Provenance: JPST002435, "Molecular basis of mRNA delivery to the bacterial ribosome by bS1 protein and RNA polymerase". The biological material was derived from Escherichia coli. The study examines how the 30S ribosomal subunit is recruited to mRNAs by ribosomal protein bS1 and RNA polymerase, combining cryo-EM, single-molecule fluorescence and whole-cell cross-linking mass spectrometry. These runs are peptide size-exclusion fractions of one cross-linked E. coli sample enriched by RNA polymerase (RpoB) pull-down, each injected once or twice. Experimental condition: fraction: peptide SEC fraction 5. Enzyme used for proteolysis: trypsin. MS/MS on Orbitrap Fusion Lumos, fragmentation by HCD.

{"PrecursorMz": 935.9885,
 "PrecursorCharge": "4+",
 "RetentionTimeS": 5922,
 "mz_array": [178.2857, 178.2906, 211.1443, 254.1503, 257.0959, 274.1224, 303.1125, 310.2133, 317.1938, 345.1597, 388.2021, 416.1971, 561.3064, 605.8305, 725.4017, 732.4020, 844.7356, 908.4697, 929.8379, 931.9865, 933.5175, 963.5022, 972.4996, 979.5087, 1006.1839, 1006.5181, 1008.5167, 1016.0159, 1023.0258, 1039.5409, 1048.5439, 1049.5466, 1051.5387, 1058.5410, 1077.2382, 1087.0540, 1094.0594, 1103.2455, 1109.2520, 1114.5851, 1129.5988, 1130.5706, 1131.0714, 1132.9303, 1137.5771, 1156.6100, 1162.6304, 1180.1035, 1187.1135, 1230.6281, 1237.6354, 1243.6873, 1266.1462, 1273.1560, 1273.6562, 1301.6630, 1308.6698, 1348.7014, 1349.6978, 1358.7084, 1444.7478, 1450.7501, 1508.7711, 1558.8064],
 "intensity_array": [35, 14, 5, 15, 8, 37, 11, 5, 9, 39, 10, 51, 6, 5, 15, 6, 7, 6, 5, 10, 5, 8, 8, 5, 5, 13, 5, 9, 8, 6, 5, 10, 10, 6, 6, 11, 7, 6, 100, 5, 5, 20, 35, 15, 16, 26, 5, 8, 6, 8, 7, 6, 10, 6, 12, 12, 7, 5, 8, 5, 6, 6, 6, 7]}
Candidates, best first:
- LC[+57.0215]AAPLVEGTLAATVSAASGAEIDKVIFDAMHALEAK | 0.90
Calculated mass: 3739.9165 Da
Precursor neutral mass: 3739.925 Da
Residues whose order the peaks leave open: L1-C2, P5-V7, E8-L11, G20-K37
Annotated peaks: 211.1443 = internal PL, 274.1224 = b2, 303.1125 = internal C[+57.0215]AA, 310.2133 = internal PLV, 345.1597 = b3, 388.2021 = a4, 416.1971 = b4, 725.4017 = b7, 979.5087 = y18 2+, 1006.1839 = y30 3+, 1006.5181 = y30 3+ iso1, 1023.0258 = y19 2+, 1049.5466 = y20-H2O 2+, 1058.5410 = y20 2+, 1094.0594 = y21 2+, 1109.2520 = y33 3+, 1132.9303 = y34 3+, 1137.5771 = y22 2+, 1156.6100 = y35 3+, 1187.1135 = y23 2+, 1237.6354 = y24 2+, 1273.1560 = y25 2+, 1273.6562 = y25 2+ iso1, 1308.6698 = y26 2+, 1508.7711 = y30 2+